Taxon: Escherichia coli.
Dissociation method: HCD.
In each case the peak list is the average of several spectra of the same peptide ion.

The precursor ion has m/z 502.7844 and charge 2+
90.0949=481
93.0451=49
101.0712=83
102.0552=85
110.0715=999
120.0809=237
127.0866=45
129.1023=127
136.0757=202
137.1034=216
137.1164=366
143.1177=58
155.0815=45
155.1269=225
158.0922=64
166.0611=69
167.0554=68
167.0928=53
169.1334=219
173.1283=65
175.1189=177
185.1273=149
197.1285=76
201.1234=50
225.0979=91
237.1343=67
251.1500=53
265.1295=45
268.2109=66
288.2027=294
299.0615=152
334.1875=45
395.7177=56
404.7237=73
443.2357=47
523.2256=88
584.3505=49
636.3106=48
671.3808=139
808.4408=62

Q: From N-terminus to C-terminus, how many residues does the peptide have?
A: The peptide has 10 residues.

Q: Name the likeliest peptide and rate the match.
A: PVHSGSATLK(+8) - 0.99

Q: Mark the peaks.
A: [(110.0715, "imm. H"), (137.1164, "y1-18"), (155.1269, "y1"), (169.1334, "a2"), (197.1285, "b2"), (268.2109, "y2"), (334.1875, "b3"), (395.7177, "y8-18^2"), (404.7237, "y8^2"), (584.3505, "y6"), (636.3106, "b7"), (671.3808, "y7"), (808.4408, "y8")]

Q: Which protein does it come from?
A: Tryptophan synthase beta chain (trpB, P0A879), residues 158 to 167.

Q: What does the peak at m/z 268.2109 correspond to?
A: The m/z 268.2109 peak is y2, meaning the last 2 residues (LK), charge 1+.